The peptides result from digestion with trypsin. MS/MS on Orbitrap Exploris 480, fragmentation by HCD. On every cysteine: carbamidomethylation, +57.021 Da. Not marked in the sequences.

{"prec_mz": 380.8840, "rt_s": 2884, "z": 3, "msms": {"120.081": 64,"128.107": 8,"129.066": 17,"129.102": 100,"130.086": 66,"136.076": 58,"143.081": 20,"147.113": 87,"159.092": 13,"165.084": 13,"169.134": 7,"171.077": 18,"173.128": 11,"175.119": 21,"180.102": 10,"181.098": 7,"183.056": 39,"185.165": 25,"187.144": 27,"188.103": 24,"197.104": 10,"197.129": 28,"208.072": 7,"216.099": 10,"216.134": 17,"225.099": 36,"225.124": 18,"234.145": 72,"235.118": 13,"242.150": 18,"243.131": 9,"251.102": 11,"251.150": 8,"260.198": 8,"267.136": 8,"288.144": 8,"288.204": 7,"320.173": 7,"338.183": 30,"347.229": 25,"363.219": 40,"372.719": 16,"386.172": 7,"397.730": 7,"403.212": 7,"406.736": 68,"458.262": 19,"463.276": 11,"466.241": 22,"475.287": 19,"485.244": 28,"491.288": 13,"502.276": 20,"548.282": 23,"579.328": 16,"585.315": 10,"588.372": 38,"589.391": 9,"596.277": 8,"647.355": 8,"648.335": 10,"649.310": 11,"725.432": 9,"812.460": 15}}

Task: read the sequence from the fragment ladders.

The neutral mass of the precursor (m/z 380.8840, 3+) is 1139.630 Da.

y series read C-terminus first; origin at water plus a proton (19.018):
y1 147.113: +128.095 = K
y2 234.145: +87.032 = S
y3 347.229: +113.084 = L/I
y4 475.287: +128.058 = Q
y5 588.372: +113.085 = L/I
y6 725.432: +137.060 = H
y7 812.460: +87.028 = S
Taking the last y ion from MH+ leaves 328.18 = an open gap

Result: [328.18 Da]SHLQLSK, incomplete where a mass is shown. Mass does not tell L from I, so L stands for either.

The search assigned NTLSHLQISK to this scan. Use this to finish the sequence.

NTL accounts for the 328.18 gap (calc. 328.175).
Total: 1139.630 Da calculated, 1139.630 Da from the precursor.

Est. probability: 0.99
Fragment annotation:
m/z 147.113: y1
m/z 234.145: y2
m/z 347.229: y3
m/z 475.287: y4
m/z 588.372: y5
m/z 725.432: y6
m/z 363.219: y6²⁺
m/z 812.460: y7
m/z 406.736: y7²⁺
m/z 463.276: y8²⁺
m/z 216.099: b2
m/z 129.102: y1-H2O
m/z 130.086: y1-NH3
m/z 216.134: y2-H2O
m/z 458.262: y4-NH3
m/z 397.730: y7-H2O²⁺
m/z 188.103: a2
m/z 320.173: LSH-H2O internal
m/z 338.183: LSH internal
m/z 466.241: SHLQ internal